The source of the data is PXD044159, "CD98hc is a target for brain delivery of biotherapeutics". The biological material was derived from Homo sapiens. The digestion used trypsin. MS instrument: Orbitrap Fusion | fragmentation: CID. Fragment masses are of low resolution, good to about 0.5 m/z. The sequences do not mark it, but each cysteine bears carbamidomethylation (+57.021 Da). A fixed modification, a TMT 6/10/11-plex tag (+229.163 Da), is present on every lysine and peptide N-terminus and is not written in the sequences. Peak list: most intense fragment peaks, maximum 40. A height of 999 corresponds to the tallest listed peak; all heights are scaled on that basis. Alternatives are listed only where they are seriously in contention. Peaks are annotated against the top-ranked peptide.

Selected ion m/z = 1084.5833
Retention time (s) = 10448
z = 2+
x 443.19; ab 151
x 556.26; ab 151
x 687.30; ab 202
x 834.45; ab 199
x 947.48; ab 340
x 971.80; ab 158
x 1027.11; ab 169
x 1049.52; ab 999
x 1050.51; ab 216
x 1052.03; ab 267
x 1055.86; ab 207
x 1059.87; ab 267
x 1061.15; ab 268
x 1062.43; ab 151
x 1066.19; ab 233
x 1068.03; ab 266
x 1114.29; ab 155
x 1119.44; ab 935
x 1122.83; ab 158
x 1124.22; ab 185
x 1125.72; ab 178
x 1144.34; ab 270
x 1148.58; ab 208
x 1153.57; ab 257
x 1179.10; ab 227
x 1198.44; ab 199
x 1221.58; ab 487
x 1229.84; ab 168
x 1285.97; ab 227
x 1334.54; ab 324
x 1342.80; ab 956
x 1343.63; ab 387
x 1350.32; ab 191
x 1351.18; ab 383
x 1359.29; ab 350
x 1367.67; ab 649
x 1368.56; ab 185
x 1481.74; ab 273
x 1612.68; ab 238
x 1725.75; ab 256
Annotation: 1049.52 (y11), 1221.58 (y13), 1334.54 (y14), 1481.74 (y15), 1612.68 (y16), 1725.75 (y17), 443.19 (b2), 556.26 (b3), 687.30 (b4), 834.45 (b5), 947.48 (b6), 1119.44 (b8), 1148.58 (a9), 1050.51 (y11 isotope)
Proposed sequence: NVIMFLGDGMGVSTVTAAR [probable, 90%]
Mods: only the fixed ones
Bonds covered: 6 of 18
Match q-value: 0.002
Protein: Alkaline phosphatase, tissue-nonspecific isozyme (ALPL, P05186)
Protein positions: 53-71
Species: Homo sapiens
Order taken from the database: N1-V2, G7-D8, G9-R19